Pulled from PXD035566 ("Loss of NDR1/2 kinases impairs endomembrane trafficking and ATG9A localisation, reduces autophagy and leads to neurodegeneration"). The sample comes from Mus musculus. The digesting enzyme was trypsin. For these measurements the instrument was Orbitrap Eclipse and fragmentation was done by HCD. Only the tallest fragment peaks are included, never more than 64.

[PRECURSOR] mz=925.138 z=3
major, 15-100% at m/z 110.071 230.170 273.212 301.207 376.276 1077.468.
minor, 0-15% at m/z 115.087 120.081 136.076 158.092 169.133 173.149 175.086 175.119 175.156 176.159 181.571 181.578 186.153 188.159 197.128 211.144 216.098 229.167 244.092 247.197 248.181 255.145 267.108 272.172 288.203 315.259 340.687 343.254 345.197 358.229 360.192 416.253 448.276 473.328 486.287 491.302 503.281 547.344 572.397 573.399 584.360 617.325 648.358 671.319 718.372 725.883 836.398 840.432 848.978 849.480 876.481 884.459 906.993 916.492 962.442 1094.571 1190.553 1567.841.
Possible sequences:
1. (+229.16)-AW(+15.99)NTEDDLPVYLARPGSAAQTPR (prob. 0.40)
2. none of these (prob. 0.60)
Labelled peaks:
136.076	imm Y
158.092	y1-NH3
175.119	y1
216.098	internal GSA
230.170	intact tag
255.145	y2-NH3
272.172	y2
273.212	a1
301.207	b1
360.192	internal PVY
503.281	b2
617.325	b3
718.372	b4
848.978	y16 2+
849.480	y16 2+ iso1
884.459	y9
962.442	b6
1077.468	b7
1094.571	y11-NH3
1190.553	b8